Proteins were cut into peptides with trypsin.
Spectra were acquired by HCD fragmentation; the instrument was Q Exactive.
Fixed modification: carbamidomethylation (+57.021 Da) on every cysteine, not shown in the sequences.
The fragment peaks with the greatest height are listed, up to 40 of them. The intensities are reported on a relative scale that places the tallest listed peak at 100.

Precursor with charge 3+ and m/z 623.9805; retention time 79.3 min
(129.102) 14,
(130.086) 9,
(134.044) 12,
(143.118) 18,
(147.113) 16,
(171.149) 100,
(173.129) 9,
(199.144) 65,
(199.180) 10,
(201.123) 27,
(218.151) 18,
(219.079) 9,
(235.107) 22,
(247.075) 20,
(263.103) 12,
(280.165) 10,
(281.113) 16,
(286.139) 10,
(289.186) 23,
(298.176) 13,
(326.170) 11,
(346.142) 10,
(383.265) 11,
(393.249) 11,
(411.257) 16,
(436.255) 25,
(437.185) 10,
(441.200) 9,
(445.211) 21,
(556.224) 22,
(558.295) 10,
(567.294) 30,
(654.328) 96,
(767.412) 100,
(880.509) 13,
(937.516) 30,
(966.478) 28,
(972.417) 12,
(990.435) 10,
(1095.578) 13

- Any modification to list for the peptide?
  No modifications to list.

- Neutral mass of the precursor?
  The calculation (m/z − 1.00728) × 3 returns 1868.920 Da.

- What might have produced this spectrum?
  VVMDIGCGTGILSMFAAK (99%)

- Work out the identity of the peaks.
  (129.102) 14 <y1-18>,
(130.086) 9 <y1-17>,
(134.044) 12 <?>,
(143.118) 18 <?>,
(147.113) 16 <y1>,
(171.149) 100 <a2>,
(173.129) 9 <?>,
(199.144) 65 <b2>,
(199.180) 10 <?>,
(201.123) 27 <y2-17>,
(218.151) 18 <y2>,
(219.079) 9 <SM internal>,
(235.107) 22 <?>,
(247.075) 20 <MD internal>,
(263.103) 12 <?>,
(280.165) 10 <?>,
(281.113) 16 <?>,
(286.139) 10 <DIG internal>,
(289.186) 23 <y3>,
(298.176) 13 <?>,
(326.170) 11 <?>,
(346.142) 10 <VMD internal>,
(383.265) 11 <?>,
(393.249) 11 <?>,
(411.257) 16 <?>,
(436.255) 25 <y4>,
(437.185) 10 <SMFA internal>,
(441.200) 9 <?>,
(445.211) 21 <b4>,
(556.224) 22 <?>,
(558.295) 10 <b5>,
(567.294) 30 <y5>,
(654.328) 96 <y6>,
(767.412) 100 <y7>,
(880.509) 13 <?>,
(937.516) 30 <y9>,
(966.478) 28 <?>,
(972.417) 12 <?>,
(990.435) 10 <b10>,
(1095.578) 13 <y11>